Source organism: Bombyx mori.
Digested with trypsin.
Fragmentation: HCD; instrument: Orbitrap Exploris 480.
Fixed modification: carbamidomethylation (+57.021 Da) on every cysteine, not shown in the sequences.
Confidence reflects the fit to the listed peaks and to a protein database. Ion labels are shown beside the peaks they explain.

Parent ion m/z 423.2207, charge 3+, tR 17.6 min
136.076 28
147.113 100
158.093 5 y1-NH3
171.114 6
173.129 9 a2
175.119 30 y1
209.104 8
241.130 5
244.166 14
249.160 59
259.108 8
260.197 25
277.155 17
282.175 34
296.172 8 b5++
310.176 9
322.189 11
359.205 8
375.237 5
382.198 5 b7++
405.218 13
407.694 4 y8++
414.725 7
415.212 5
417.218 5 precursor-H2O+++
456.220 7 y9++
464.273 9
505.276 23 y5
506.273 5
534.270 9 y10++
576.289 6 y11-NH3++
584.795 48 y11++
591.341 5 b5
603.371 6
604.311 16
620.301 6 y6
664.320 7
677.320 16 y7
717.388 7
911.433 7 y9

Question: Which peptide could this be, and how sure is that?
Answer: VTRPHGN(+0.98)SGSVR
Probability: 0.99

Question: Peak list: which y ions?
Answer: y1, y5, y6, y7, y8, y9, y10 and y11.

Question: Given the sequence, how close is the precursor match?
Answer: Using the theoretical m/z of 423.2216, one obtains an error of -2.1 ppm.